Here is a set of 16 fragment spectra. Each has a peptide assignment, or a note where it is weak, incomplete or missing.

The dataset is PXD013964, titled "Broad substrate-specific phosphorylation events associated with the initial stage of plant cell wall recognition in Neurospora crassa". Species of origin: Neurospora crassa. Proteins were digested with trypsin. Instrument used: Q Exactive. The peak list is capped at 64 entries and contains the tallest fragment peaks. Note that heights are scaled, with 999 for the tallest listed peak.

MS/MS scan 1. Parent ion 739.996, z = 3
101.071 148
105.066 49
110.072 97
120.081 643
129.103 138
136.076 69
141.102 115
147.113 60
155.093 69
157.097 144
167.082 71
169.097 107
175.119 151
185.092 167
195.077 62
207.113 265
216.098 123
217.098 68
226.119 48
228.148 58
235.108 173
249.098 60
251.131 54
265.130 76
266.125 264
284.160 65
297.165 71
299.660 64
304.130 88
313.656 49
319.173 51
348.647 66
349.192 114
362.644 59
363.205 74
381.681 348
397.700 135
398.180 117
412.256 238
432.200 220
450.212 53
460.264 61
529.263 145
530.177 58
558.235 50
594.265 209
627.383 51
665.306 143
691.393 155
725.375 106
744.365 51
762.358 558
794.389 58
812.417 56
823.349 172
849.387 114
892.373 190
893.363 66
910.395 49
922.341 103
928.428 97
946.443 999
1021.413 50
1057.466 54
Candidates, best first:
#1 HQPS[+79.9663]PPVSFSQPSPAGSMGSR (99%)
Peak annotations:
- y1, 175.119
- y3, 319.173
- y4, 450.212
- y6, 594.265
- y7, 665.306
- y8, 762.358
- y8^2+, 381.681
- y9, 849.387
- y10, 946.443
- b2, 266.125
- b4, 530.177
- b6^2+, 362.644
- b7, 823.349
- y4-NH3^2+, 217.098
- y10-H2O, 928.428
- b2-NH3, 249.098
- b4-H3PO4, 432.200
- b5-H3PO4^2+, 265.130
- b6-H3PO4^2+, 313.656
- b7-H3PO4, 725.375
- b8-H2O, 892.373
- b8-NH3, 893.363
- internal PA-CO, 141.102
- internal PS-CO, 157.097
- internal PS-H2O, 167.082
- internal PA, 169.097
- internal PS, 185.092
- internal SF-CO, 207.113
- internal SQ, 216.098
- internal QP, 226.119
- internal SF, 235.108
- internal PVS, 284.160
- internal PS[+79.9663]PPV, 558.235
- imm Q, 101.071
- imm H, 110.072
- imm F, 120.081

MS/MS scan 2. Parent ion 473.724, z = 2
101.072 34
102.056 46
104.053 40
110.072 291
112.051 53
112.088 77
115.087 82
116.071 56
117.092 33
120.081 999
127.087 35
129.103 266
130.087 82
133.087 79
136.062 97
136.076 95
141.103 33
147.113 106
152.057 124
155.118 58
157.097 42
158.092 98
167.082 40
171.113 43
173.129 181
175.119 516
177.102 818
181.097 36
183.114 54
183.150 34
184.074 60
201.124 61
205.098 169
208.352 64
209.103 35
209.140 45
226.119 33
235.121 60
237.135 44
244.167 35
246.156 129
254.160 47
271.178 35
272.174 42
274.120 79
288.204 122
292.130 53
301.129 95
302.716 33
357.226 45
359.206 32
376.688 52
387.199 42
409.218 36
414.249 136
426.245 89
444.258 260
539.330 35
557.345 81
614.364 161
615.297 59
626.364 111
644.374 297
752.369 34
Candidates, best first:
#1 GFSLSS[+79.9663]LR (80%)
#2 GFSLS[+79.9663]SLR (15%)
Peak annotations, taking the likeliest candidate:
- y1, 175.119
- y2, 288.204
- b2, 205.098
- b3, 292.130
- y1-NH3, 158.092
- y2-NH3, 271.178
- y3-H3PO4, 357.226
- y4-H3PO4, 444.258
- y5-H3PO4, 557.345
- y6-H3PO4, 644.374
- b3-H2O, 274.120
- b4-H2O, 387.199
- a2, 177.102
- internal SL-CO, 173.129
- internal SL-H2O, 183.114
- internal SL, 201.124
- imm R-NH3, 112.088
- imm F, 120.081

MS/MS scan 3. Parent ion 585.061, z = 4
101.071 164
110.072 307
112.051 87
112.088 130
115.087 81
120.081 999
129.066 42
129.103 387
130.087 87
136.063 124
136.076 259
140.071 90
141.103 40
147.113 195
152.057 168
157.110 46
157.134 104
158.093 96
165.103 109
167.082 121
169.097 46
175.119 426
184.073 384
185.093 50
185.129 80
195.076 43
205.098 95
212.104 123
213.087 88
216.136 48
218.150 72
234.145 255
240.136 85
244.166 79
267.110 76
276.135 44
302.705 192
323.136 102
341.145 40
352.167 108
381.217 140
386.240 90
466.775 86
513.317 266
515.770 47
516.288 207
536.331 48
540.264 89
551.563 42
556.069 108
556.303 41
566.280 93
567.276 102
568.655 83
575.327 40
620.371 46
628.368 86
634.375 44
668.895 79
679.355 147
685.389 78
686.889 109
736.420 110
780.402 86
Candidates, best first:
#1 QTQFEIRPPPIPPRS[+79.9663]PVAAR (90%)
Peak annotations:
- y1, 175.119
- y5, 513.317
- y9^2+, 515.770
- y15^3+, 568.655
- y1-H2O, 157.110
- y1-NH3, 158.093
- y9-H3PO4^2+, 466.775
- y12-H3PO4^2+, 620.371
- y13-H3PO4^2+, 668.895
- b2-H2O, 212.104
- b2-NH3, 213.087
- b3-NH3, 341.145
- a1, 101.071
- imm R-NH3, 112.088
- imm F, 120.081

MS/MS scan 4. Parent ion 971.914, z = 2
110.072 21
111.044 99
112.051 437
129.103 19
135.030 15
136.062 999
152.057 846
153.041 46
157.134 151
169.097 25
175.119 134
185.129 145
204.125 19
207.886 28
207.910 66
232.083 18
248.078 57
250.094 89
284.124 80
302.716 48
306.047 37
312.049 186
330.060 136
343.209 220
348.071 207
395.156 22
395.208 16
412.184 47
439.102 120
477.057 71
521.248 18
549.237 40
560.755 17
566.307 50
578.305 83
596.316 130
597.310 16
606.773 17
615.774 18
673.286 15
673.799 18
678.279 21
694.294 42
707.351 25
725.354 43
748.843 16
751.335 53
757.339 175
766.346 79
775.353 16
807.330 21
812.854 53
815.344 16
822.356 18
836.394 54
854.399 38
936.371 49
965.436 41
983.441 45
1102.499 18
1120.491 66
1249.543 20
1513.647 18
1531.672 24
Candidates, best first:
#1 ALEPADQHEEEPSS[+79.9663]PAR (90%)
#2 ALEPADQHEEEPS[+79.9663]SPAR (10%)
Peak annotations, taking the likeliest candidate:
- y1, 175.119
- y3, 343.209
- y6, 694.294
- y14^2+, 815.344
- b2, 185.129
- b7, 725.354
- b10, 1120.491
- b10^2+, 560.755
- b11, 1249.543
- b12^2+, 673.799
- y6-H3PO4, 596.316
- y8-H3PO4, 854.399
- y9-H3PO4, 983.441
- y14-H3PO4, 1531.672
- y14-H3PO4^2+, 766.346
- b10-H2O, 1102.499
- a2, 157.134
- internal PAD, 284.124
- internal PADQ, 412.184
- imm H, 110.072

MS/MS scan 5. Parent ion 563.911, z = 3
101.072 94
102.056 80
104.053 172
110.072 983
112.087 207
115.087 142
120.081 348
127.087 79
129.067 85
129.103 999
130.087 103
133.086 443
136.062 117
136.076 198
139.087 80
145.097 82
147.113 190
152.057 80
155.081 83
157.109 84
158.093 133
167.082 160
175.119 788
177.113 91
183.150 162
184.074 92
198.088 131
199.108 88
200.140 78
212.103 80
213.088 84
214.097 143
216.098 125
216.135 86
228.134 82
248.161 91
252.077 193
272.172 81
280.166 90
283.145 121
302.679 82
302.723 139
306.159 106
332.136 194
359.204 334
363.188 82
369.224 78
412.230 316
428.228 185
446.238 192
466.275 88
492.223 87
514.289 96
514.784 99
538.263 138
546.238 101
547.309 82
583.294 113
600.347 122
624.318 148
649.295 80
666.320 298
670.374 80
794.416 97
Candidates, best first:
#1 AGSAHGTMASGVHS[+79.9663]PSR (40%)
#2 AGSAHGTMAS[+79.9663]GVHSPSR (35%)
#3 AGSAHGT[+79.9663]MASGVHSPSR (5%)
#4 AGS[+79.9663]AHGTMASGVHSPSR (5%)
Peak annotations, taking the likeliest candidate:
- y1, 175.119
- y3, 359.204
- y5^2+, 332.136
- b2, 129.067
- b3, 216.098
- y1-H2O, 157.109
- y1-NH3, 158.093
- y4-H3PO4, 428.228
- y5-H3PO4^2+, 283.145
- b3-H2O, 198.088
- a2, 101.072
- imm M, 104.053
- imm H, 110.072
- imm R-NH3, 112.087

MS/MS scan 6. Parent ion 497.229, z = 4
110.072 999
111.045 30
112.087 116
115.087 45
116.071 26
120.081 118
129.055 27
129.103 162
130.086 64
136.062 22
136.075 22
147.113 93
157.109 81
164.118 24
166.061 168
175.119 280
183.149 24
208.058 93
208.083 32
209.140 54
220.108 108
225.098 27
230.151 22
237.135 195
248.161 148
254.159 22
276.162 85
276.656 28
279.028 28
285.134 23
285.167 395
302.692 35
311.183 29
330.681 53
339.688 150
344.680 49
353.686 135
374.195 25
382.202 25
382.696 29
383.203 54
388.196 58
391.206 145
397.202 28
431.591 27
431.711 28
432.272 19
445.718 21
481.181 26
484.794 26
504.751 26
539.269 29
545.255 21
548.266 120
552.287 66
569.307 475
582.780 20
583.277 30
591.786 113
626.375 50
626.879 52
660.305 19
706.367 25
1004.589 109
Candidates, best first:
#1 RPLSDHSSTGS[+79.9663]PDHTRR (70%)
#2 RPLSDHSST[+79.9663]GSPDHTRR (15%)
#3 RPLSDHSS[+79.9663]TGSPDHTRR (10%)
Peak annotations, taking the likeliest candidate:
- y1, 175.119
- y3, 432.272
- y4^2+, 285.167
- y6^2+, 391.206
- b2, 254.159
- b5, 569.307
- b6, 706.367
- b6^2+, 353.686
- b7^2+, 397.202
- y1-H2O, 157.109
- y4-H2O^2+, 276.162
- y4-NH3^2+, 276.656
- y6-H2O^2+, 382.202
- y6-NH3^2+, 382.696
- y9-H3PO4^2+, 504.751
- y10-H3PO4^2+, 548.266
- y11-H3PO4^2+, 591.786
- b2-NH3, 237.135
- b5-NH3, 552.287
- b6-H2O^2+, 344.680
- b7-H2O^2+, 388.196
- b8-H2O^2+, 431.711
- b13-H3PO4^2+, 660.305
- internal HS, 225.098
- imm H, 110.072
- imm R-NH3, 112.087

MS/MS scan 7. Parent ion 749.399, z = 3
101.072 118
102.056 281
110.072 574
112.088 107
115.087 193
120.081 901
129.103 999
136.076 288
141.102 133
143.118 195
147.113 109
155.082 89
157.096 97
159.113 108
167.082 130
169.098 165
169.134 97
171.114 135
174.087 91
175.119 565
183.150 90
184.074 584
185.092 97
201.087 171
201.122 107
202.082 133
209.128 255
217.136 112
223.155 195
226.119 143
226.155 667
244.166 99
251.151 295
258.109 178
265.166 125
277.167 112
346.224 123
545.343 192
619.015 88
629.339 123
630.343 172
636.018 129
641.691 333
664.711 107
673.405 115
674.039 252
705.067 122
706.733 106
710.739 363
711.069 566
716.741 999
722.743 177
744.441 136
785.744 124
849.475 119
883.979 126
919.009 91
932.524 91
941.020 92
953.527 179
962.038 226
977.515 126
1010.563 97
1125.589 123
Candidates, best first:
#1 KPS[+79.9663]VSSVGTRPSIGATRPVGGR (15%)
#2 KPSVSSVGTRPS[+79.9663]IGATRPVGGR (10%)
#3 KPSVS[+79.9663]SVGTRPSIGATRPVGGR (10%)
#4 KPSVSS[+79.9663]VGTRPSIGATRPVGGR (5%)
#5 another sequence or form (60%)
Peak annotations, taking the likeliest candidate:
- y1, 175.119
- b2, 226.155
- y19-NH3^2+, 919.009
- y20-H3PO4^2+, 962.038
- y21-H3PO4^2+, 1010.563
- b2-NH3, 209.128
- precursor-H3PO4^3+, 716.741
- imm R-NH3, 112.088

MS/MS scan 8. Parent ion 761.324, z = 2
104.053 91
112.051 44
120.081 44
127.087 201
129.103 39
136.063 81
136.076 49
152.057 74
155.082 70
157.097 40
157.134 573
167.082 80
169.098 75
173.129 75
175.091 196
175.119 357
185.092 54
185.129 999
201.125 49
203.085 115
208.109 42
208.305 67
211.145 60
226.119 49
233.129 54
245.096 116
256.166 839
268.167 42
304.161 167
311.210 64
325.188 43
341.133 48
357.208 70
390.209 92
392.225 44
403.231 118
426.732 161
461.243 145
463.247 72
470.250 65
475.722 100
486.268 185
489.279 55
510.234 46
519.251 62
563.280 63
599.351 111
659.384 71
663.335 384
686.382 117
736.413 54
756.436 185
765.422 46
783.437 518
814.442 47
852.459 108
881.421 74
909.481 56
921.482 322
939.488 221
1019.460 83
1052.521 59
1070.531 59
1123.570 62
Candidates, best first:
#1 ALAMSS[+79.9663]PSLT[+79.9663]VER (90%)
#2 ALAMS[+79.9663]SPSLT[+79.9663]VER (5%)
Peak annotations, taking the likeliest candidate:
- y1, 175.119
- y2, 304.161
- y3, 403.231
- y7, 881.421
- b2, 185.129
- b3, 256.166
- y4-H3PO4, 486.268
- y5-H3PO4, 599.351
- y6-H3PO4, 686.382
- y7-H3PO4, 783.437
- y7-H3PO4^2+, 392.225
- y8-H3PO4^2+, 475.722
- a2, 157.134
- internal PS-CO, 157.097
- internal PS-H2O, 167.082
- internal SL-CO, 173.129
- internal AM-CO, 175.091
- internal PS, 185.092
- internal SL, 201.125
- internal AM, 203.085
- imm M, 104.053

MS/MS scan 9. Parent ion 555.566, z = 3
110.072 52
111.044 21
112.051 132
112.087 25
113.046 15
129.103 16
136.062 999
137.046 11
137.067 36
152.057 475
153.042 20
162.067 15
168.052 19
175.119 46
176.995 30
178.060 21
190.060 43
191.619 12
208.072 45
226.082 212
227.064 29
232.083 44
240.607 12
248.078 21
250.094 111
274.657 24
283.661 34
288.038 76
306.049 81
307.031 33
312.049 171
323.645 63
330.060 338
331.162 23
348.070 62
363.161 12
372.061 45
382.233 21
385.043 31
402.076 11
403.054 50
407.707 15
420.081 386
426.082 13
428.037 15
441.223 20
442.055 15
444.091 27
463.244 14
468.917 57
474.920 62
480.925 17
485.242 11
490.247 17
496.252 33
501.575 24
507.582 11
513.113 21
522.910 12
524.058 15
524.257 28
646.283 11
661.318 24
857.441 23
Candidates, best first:
#1 RRS[+79.9663]PS[+79.9663]PVHM[+15.9949]HER (90%)
Peak annotations:
- y1, 175.119
- y3, 441.223
- y5^2+, 363.161
- b3^2+, 240.607
- y4-CH4SO, 524.257
- y5-CH4SO, 661.318
- y5-CH4SO^2+, 331.162
- y7-CH4SO, 857.441
- b3-H3PO4, 382.233
- b3-H3PO4^2+, 191.619
- b5-H3PO4, 646.283
- b5-H3PO4^2+, 323.645
- precursor-H3PO4^3+, 522.910
- imm H, 110.072
- imm R-NH3, 112.087

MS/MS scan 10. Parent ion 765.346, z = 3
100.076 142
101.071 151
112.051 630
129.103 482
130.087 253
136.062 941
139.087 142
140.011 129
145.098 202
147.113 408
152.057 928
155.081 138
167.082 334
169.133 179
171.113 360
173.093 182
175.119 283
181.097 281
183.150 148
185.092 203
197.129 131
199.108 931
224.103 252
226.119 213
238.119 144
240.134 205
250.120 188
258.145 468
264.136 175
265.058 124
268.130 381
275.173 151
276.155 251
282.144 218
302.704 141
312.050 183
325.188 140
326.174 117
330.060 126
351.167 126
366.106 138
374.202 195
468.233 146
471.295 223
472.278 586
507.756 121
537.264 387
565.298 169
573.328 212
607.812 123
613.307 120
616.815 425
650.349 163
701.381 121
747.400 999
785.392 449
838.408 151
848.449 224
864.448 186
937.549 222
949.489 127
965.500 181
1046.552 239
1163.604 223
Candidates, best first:
#1 ATNTGRTT[+79.9663]PST[+79.9663]PTTPLSSTSR (50%)
#2 ATNTGRT[+79.9663]TPST[+79.9663]PTTPLSSTSR (10%)
#3 ATNT[+79.9663]GRTTPST[+79.9663]PTTPLSSTSR (10%)
#4 AT[+79.9663]NTGRTTPST[+79.9663]PTTPLSSTSR (5%)
#5 another sequence or form (25%)
Peak annotations, taking the likeliest candidate:
- y1, 175.119
- y5, 537.264
- y6, 650.349
- y7, 747.400
- y7^2+, 374.202
- y8, 848.449
- y9, 949.489
- y10, 1046.552
- b2, 173.093
- y11-H3PO4^2+, 565.298
- b2-H2O, 155.081
- b8-H3PO4, 785.392
- a2, 145.098
- internal T[+79.9663]PS, 366.106

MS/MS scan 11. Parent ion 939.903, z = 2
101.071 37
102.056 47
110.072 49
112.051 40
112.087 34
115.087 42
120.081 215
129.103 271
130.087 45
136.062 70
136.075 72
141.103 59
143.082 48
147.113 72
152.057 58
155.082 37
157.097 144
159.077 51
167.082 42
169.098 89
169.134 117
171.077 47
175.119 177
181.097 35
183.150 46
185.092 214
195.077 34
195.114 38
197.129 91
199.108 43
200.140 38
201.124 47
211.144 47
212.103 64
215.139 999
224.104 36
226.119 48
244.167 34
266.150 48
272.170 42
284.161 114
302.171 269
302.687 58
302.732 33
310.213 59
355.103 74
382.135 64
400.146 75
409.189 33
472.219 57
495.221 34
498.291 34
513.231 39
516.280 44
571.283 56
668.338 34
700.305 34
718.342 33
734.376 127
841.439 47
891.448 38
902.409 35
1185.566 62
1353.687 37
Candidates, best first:
#1 TGS[+79.9663]GDLSGGVRS[+79.9663]FPVSPV (30%)
#2 TGSGDLS[+79.9663]GGVRS[+79.9663]FPVSPV (30%)
#3 TGS[+79.9663]GDLS[+79.9663]GGVRSFPVSPV (20%)
#4 another sequence or form (20%)
Peak annotations, taking the likeliest candidate:
- y2, 215.139
- y3, 302.171
- y5, 498.291
- b2, 159.077
- y2-H2O, 197.129
- y3-H2O, 284.161
- b5-H3PO4, 400.146
- b6-H3PO4, 513.231
- imm R-NH3, 112.087
- imm F, 120.081

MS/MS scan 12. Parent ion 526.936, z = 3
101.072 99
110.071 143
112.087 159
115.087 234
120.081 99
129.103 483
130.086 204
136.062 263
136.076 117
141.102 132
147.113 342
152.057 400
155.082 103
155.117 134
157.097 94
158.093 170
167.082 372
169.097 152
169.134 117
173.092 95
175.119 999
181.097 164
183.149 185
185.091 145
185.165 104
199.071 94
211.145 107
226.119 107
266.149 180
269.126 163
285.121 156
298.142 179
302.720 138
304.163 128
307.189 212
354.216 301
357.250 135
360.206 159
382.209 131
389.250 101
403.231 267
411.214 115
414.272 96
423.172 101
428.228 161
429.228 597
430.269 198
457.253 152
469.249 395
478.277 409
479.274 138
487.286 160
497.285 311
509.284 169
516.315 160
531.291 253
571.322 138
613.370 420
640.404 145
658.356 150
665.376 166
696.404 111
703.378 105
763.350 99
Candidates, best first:
#1 RAVST[+79.9663]PAIATPTSAR (60%)
#2 RAVS[+79.9663]TPAIATPTSAR (30%)
Peak annotations, taking the likeliest candidate:
- y1, 175.119
- y5, 531.291
- y5^2+, 266.149
- y7, 703.378
- b7, 763.350
- y1-NH3, 158.093
- b5-H3PO4, 497.285
- b7-H3PO4, 665.376
- imm R-NH3, 112.087

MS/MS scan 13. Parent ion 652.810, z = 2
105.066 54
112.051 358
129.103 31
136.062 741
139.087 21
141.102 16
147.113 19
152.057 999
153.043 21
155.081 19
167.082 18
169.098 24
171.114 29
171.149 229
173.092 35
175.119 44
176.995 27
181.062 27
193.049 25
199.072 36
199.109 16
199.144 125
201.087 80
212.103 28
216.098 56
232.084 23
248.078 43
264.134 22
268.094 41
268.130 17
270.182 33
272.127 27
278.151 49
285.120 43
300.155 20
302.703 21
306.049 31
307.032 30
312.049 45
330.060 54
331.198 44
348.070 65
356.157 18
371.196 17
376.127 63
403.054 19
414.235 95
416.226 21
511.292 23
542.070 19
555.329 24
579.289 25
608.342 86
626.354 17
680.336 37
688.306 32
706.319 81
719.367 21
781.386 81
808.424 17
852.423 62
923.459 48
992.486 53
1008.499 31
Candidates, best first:
#1 VVAEAEPPT[+79.9663]PSK (95%)
Peak annotations:
- y1, 147.113
- y3, 331.198
- y6, 706.319
- b2, 199.144
- b3, 270.182
- y1-H2O, 129.103
- y4-H3PO4, 414.235
- y5-H3PO4, 511.292
- y6-H3PO4, 608.342
- y6-H2O, 688.306
- y8-H3PO4, 808.424
- y10-H3PO4, 1008.499
- a2, 171.149

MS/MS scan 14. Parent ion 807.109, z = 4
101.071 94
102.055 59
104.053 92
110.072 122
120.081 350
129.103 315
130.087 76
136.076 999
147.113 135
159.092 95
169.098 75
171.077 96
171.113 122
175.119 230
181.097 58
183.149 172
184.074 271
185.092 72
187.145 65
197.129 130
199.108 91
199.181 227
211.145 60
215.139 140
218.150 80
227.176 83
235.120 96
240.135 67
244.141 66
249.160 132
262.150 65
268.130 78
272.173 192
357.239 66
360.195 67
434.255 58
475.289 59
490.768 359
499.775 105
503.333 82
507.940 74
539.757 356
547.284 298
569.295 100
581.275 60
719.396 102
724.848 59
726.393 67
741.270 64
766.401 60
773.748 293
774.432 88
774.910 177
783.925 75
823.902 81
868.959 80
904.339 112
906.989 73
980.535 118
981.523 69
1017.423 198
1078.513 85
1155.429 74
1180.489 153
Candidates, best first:
#1 MNGDHWYLYITSPTSSLT[+79.9663]PPRT[+79.9663]PTSSR (75%)
#2 MNGDHWYLYITSPTSS[+79.9663]LTPPRT[+79.9663]PTSSR (5%)
#3 another sequence or form (20%)
Peak annotations, taking the likeliest candidate:
- y1, 175.119
- y2, 262.150
- y5, 547.284
- y9, 1078.513
- y9^2+, 539.757
- b6, 741.270
- b7, 904.339
- b8, 1017.423
- b9, 1180.489
- y2-H2O, 244.141
- y9-H3PO4, 980.535
- y9-H3PO4^2+, 490.768
- y10-H3PO4^2+, 581.275
- y13-H3PO4^2+, 724.848
- y15-H3PO4^2+, 823.902
- internal PT-CO, 171.113
- internal PT-H2O, 181.097
- internal SP, 185.092
- internal IT-CO, 187.145
- internal IT-H2O, 197.129
- internal PT, 199.108
- internal IT, 215.139
- imm M, 104.053
- imm H, 110.072
- imm Y, 136.076
- imm W, 159.092

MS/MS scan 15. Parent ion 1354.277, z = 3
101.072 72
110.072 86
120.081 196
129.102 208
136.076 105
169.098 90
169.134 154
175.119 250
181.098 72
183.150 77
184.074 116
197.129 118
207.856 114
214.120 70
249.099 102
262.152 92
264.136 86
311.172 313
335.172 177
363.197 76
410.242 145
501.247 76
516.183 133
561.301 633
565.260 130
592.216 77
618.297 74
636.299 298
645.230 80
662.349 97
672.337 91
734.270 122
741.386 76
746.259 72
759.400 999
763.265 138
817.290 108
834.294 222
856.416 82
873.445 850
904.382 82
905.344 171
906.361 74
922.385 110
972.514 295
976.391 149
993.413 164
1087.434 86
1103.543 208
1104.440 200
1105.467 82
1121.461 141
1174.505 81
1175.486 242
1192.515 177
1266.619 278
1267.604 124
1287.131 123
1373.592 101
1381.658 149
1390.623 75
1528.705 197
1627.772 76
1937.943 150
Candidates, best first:
#1 QHDNNGNAAAQAPTPPS[+79.9663]ATEAPVNVFDYMVNPTPTTSR (60%)
#2 QHDNNGNAAAQAPTPPSAT[+79.9663]EAPVNVFDYMVNPTPTTSR (35%)
Peak annotations, taking the likeliest candidate:
- y1, 175.119
- y2, 262.152
- y3, 363.197
- y5, 561.301
- y6, 662.349
- y7, 759.400
- y8, 873.445
- y9, 972.514
- y10, 1103.543
- y11, 1266.619
- y12, 1381.658
- y13, 1528.705
- y14, 1627.772
- y17, 1937.943
- b9, 922.385
- b10, 993.413
- b11, 1121.461
- b12, 1192.515
- b14, 1390.623
- y7-H2O, 741.386
- y8-NH3, 856.416
- y24-H3PO4^2+, 1287.131
- b2-NH3, 249.099
- b5-NH3, 592.216
- b7-NH3, 763.265
- b9-H2O, 904.382
- b9-NH3, 905.344
- b10-NH3, 976.391
- b11-NH3, 1104.440
- b12-H2O, 1174.505
- b12-NH3, 1175.486
- b14-NH3, 1373.592
- a1, 101.072
- internal AP, 169.098
- internal PV-CO, 169.134
- internal PV, 197.129
- internal VN, 214.120
- internal PVN, 311.172
- internal PVNV, 410.242
- internal PVNVFD, 672.337
- imm H, 110.072
- imm F, 120.081
- imm Y, 136.076

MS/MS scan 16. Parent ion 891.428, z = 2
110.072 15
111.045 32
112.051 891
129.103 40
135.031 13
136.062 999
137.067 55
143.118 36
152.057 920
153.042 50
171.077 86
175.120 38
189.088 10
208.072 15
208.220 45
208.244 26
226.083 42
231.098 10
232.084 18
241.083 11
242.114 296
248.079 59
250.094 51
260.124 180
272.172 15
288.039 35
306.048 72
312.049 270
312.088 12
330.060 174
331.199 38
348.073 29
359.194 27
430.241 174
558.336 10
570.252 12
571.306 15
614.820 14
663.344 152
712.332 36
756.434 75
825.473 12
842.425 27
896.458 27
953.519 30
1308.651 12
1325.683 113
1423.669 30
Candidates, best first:
#1 TSAVPSSTGAS[+79.9663]PTKPSAR (85%)
#2 TSAVPSS[+79.9663]TGASPTKPSAR (5%)
#3 TSAVPSST[+79.9663]GASPTKPSAR (5%)
Peak annotations, taking the likeliest candidate:
- y1, 175.120
- y4, 430.241
- y5, 558.336
- y7, 756.434
- y14, 1423.669
- y14^2+, 712.332
- b2, 189.088
- b3, 260.124
- b4, 359.194
- y8-H3PO4, 825.473
- y10-H3PO4, 953.519
- y12-H3PO4^2+, 571.306
- y13-H3PO4^2+, 614.820
- y14-H3PO4, 1325.683
- y14-H3PO4^2+, 663.344
- b2-H2O, 171.077
- b3-H2O, 242.114
- a4, 331.199
- precursor-H3PO4^2+, 842.425